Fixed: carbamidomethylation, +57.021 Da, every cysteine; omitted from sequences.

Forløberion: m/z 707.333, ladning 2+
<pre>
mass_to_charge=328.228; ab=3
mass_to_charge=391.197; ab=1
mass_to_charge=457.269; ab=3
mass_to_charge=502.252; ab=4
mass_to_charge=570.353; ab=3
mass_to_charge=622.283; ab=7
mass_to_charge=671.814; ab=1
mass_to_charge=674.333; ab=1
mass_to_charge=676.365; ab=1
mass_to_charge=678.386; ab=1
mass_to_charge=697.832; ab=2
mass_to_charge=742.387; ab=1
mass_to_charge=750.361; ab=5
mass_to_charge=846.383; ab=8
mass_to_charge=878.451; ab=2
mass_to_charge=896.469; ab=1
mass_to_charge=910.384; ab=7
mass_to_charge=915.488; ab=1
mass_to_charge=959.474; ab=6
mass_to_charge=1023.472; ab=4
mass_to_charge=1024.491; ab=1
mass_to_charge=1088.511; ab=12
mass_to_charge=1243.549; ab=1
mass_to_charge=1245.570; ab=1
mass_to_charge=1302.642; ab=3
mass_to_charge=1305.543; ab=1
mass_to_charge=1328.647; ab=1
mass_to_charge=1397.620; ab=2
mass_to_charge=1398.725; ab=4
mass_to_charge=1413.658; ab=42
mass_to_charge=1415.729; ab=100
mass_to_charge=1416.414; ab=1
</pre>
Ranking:
1. AVGYICK(hib)CSGGR, probability 0.35
Fragment matches: 391.197 is b4, 622.283 is y10^2, 671.814 is y11^2, 750.361 is y6, 878.451 is b7, 910.384 is y7, 1023.472 is y8, 1243.549 is y10, 1413.658 is precursor

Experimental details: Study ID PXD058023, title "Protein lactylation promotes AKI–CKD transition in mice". Sample species: Mus musculus. The sample: material: kidney. Enzyme used for proteolysis: trypsin. Mass spectrometer used: timsTOF Pro. The peak lists were processed by MaxQuant, which moves fragments of known charge to their 1+ m/z.